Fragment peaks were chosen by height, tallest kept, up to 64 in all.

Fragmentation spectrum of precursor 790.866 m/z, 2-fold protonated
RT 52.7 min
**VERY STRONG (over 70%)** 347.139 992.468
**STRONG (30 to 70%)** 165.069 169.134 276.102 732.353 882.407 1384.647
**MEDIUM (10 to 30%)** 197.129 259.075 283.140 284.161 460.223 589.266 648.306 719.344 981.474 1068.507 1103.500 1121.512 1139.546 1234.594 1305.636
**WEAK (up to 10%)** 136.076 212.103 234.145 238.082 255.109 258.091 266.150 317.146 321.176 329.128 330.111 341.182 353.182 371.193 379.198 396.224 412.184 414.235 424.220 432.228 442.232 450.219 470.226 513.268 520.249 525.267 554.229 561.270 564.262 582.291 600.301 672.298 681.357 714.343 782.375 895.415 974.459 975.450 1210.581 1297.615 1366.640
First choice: M[Oxidation]QALEPYPANESSK
Confidence: 99%
Modified residues: oxidation on M1
Calculated monoisotopic mass: 1579.7188 Da
Explained intensity: 59%
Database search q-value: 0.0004
Precursor neutral mass: 1579.717 Da
Peak labels: 136.076 (immonium Y); 212.103 (b2-64); 234.145 (y2); 258.091 (b2-18); 259.075 (b2-17); 276.102 (b2); 283.140 (b3-64); 321.176 (y3); 329.128 (b3-18); 330.111 (b3-17); 347.139 (b3); 396.224 (b4-64); 412.184 (PANE internal); 432.228 (a4); 442.232 (QALE internal); 450.219 (y4); 460.223 (b4); 525.267 (b5-64); 561.270 (a5); 564.262 (y5); 589.266 (b5); 672.298 (PYPANE internal); 714.343 (y7-18); 732.353 (y7); 895.415 (y8); 974.459 (y9-18); 975.450 (y9-17); 992.468 (y9); 1103.500 (y10-18); 1121.512 (y10); 1234.594 (y11); 1305.636 (y12)

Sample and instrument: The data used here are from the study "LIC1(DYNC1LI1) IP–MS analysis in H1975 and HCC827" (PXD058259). This one is from Homo sapiens. Immunoprecipitation-mass spectrometry was used to identify proteins that interact with the dynein light intermediate chain LIC1 (DYNC1LI1) in non-small-cell lung cancer cell lines. V5-tagged LIC1 was pulled down from HCC827 and NCI-H1975 cells and compared with IgG control pull-downs. The sample: strain: HCC827; material: cell lysate immunoprecipitate; extract: anti-V5 immunoprecipitation, in-gel digest. Proteolytic enzyme: trypsin. Fragmented using HCD.